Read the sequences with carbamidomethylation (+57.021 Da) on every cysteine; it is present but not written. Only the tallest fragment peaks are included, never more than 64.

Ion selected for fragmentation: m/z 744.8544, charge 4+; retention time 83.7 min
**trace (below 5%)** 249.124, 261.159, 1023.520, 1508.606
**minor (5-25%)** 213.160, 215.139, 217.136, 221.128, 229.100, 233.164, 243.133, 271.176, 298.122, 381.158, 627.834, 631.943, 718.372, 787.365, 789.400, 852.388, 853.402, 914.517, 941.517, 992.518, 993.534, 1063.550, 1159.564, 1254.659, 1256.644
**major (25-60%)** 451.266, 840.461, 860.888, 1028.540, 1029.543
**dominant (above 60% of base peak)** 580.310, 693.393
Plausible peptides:
* LVDDYKHM[+15.9949]LCQATEPMSTFLEYIR - 90%
Modifications: oxidation on M8
Formula: C131H202N32O41S3
Theoretical neutral mass: 2975.3867 Da
Precursor error: +0.6 ppm
Bond coverage: 8 of 23
Residues the ladder does not order: L1-V2, D3-E14, P15-M16, Y22-R24
Matched peaks: 693.393 y5+ | 580.310 y4+ | 1029.543 y8+ 13C | 840.461 y6+ | 1028.540 y8+ | 451.266 y3+ | 860.888 b14++ | 941.517 y7+ | 213.160 b2+ | 215.139 int(LE-CO) | 787.365 b13-H2O++ | 233.164 int(FL-CO) | 229.100 int(PM) | 243.133 int(LE) | 1256.644 y10+ | 271.176 y2-NH3+ | 221.128 int(TF-CO) | 261.159 int(FL) | 249.124 int(TF)

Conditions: Sample organism: Arabidopsis thaliana. Sample conditions: strain: Col-0; material: roots; treatment: naphthyl acetic acid; dose: 5 µM; time: 3 days after treatment (17 days growth); medium: 0.3x Murashige and Skoog, 1% sucrose, liquid; extract: anti-GFP co-immunoprecipitation of crosslinked microsomes. The proteins had been digested by trypsin. MS/MS acquired on Q Exactive.